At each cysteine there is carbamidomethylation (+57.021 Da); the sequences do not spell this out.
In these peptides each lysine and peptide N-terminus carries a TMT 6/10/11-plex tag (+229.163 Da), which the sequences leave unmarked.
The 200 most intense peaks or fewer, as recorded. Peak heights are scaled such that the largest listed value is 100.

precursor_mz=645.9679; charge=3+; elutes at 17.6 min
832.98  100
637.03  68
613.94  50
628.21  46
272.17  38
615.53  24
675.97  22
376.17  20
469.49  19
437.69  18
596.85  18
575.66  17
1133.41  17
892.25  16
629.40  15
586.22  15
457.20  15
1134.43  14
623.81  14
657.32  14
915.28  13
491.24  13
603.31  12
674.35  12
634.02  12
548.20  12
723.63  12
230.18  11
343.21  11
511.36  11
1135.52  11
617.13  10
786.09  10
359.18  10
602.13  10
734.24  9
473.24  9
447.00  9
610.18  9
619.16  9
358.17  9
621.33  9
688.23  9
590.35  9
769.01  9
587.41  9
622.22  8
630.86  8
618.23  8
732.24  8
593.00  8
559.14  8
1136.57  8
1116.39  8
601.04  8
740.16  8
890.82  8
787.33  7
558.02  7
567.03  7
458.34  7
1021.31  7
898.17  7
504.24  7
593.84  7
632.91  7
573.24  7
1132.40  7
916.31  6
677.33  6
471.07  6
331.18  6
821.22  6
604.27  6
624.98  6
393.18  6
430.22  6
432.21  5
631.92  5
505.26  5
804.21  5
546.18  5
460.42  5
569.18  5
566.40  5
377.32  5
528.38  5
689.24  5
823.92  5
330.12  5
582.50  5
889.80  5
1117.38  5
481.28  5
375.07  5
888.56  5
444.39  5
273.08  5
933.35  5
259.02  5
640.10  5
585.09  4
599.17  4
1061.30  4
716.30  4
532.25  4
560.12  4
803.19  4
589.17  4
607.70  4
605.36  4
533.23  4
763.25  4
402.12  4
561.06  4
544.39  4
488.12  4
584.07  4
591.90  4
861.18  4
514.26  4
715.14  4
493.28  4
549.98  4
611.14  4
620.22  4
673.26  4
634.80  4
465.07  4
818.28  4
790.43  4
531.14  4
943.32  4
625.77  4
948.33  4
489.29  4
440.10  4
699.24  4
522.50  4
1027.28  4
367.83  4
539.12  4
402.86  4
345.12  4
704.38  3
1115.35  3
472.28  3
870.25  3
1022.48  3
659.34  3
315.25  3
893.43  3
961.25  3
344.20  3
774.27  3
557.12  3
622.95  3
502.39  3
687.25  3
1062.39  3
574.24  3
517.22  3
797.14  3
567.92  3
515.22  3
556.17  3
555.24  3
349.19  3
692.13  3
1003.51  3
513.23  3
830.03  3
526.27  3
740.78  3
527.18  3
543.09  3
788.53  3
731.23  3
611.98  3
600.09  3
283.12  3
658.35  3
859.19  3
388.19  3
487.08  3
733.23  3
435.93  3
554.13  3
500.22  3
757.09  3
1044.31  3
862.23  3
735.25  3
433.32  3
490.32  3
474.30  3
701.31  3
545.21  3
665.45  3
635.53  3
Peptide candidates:
  GTCVSSAEEEAENAPR (high, 99%)
Modified residues: only the fixed ones | Chemical formula: C74[13C]4H127N22[15N]O32S | Calculated monoisotopic mass: 1934.8843 Da | Share of listed intensity explained: 21%
Annotated peaks: 272.17 is y(2) | 343.21 is y(3) | 388.19 is b(2) | 457.20 is y(4) | 511.36 is b(8)^2 | 548.20 is b(3) | 575.66 is b(9)^2 | 586.22 is y(5) | 602.13 is y(11)^2 | 657.32 is y(6) | 658.35 is y(6) iso1 | 675.97 is b(11)^2 | 734.24 is b(5) | 735.25 is b(5) iso1 | 832.98 is b(14)^2 | 892.25 is b(7) | 893.43 is b(7) iso1 | 915.28 is y(8) | 916.31 is y(8) iso1

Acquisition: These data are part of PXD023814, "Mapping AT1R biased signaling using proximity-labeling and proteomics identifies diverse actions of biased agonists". The origin of the sample is Homo sapiens. The study maps proteins near the angiotensin II type 1 receptor (AT1R) after stimulation with six ligands of different bias (full agonist, partial agonist, G protein-biased and beta-arrestin-biased agonists) at 90 s, 10 min and 60 min, using APEX peroxidase proximity labeling in receptor-overexpressing cells. Biotinylated proteins were enriched and quantified by multiplexed TMT proteomics, with four independent experiments per time point. Conditions of this sample: material: cells (streptavidin-enriched proximity-labeled proteins); genotype: doxycycline-inducible AT1R-APEX overexpression; extract: biotin-streptavidin enrichment; method: TMT multiplexed labeling, Orbitrap. The digestion used trypsin. The data were collected using CID fragmentation. Fragments were measured at unit resolution, so match them within 0.5 m/z.